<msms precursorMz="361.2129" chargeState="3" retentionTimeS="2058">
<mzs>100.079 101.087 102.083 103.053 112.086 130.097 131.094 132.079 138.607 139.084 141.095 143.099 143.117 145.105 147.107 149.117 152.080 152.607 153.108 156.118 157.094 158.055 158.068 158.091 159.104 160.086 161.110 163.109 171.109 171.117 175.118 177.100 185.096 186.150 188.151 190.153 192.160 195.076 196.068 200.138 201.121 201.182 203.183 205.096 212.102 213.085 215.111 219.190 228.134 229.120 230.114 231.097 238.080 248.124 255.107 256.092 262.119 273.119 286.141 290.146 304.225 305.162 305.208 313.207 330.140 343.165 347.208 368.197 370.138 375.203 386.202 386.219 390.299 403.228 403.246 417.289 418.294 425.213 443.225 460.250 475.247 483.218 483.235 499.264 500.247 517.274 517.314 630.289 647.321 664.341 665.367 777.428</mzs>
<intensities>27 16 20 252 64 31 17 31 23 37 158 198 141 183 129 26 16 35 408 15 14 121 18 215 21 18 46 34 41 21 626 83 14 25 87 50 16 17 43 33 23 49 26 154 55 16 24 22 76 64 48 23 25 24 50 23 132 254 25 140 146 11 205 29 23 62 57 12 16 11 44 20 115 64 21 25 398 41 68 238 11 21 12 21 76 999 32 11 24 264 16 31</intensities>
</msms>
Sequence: [iTRAQ8plex]-IFGGLDR (firm)
PTMs: an iTRAQ 8-plex tag on the N-terminus
Formula: C42[13C]7H80N13[15N]O13
Calculated monoisotopic mass: 1080.6234 Da
Share of listed intensity explained: 54%
Bond coverage: 6 of 6
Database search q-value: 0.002
Organism: Mus musculus
Order not fixed by the main ion series: none
Peak assignments: 175.118 y1 | 290.146 y2 | 403.228 y3 | 460.250 y4 | 517.274 y5 | 664.341 y6 | 418.294 b1 | 158.091 y1-NH3 | 273.119 y2-NH3 | 386.202 y3-NH3 | 443.225 y4-NH3 | 499.264 y5-H2O | 500.247 y5-NH3 | 647.321 y6-NH3 | 390.299 a1 | 177.100 int. FG-CO | 201.121 int. LD-CO | 205.096 int. FG | 228.134 int. GGL | 229.120 int. LD | 262.119 int. FGG | 286.141 int. GLD | 375.203 int. FGGL | 112.086 Imm-R-NH3

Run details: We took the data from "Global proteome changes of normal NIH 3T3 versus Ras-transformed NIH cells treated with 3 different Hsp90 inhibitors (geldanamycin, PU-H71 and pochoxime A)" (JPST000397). Sample source (organism): Mus musculus. Sample details: material: cultured fibroblast cells; time: 24 h treatment; medium: DMEM with 10% fetal bovine serum; mixed in run: normal NIH-3T3 and Ras-transformed NIH-3T3 cells treated with vehicle (DMSO), geldanamycin, PU-H71 or pochoxime A. Digestion was done with trypsin. Spectrometer: TripleTOF 5600.